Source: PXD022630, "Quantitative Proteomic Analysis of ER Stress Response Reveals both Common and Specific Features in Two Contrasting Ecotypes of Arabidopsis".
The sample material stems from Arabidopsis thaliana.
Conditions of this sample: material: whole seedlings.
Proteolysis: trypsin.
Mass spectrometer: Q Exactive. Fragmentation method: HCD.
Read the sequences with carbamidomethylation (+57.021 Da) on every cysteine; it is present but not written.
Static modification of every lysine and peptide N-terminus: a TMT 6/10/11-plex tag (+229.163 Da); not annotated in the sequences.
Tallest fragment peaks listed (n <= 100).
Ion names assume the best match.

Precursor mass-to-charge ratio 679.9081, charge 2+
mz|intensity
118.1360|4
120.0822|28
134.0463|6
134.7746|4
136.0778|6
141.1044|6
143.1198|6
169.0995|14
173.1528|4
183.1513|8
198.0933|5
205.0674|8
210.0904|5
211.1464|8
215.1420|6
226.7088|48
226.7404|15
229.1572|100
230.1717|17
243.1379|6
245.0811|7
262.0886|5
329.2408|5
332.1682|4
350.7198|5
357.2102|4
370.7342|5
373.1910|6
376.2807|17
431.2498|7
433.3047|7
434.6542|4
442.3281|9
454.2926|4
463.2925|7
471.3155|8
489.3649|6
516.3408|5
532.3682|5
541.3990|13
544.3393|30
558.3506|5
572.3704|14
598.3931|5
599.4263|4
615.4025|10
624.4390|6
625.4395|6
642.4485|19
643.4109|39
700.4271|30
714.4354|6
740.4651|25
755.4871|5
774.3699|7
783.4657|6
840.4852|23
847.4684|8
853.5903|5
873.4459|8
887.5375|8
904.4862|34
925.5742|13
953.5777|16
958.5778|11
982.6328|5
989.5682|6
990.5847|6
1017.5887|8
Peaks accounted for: 229.1572 is y2, 643.4109 is b4, 904.4862 is b7, 700.4271 is b5, 544.3393 is b3, 840.4852 is b7-CH4SO, 230.1717 is tag ion, 953.5777 is b8-CH4SO, 615.4025 is a4, 211.1464 is y2-H2O, 1017.5887 is b8, 847.4684 is b6, 431.2498 is b2, 989.5682 is a8, 990.5847 is a8 isotope, 783.4657 is b6-CH4SO, 516.3408 is a3, 262.0886 is int(GM[Oxidation]G)
Putative peptide: SNLVGM[Oxidation]GIIPL
Estimated confidence: very high
Modifications: oxidation on M6; Molecular formula: C58[13C]4H108N13[15N]O17S; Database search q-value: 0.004; Precursor neutral mass: 1357.802 Da; Peptide ends: one end was not made by the enzyme; Residues the ladder does not order: S1-N2, P10-L11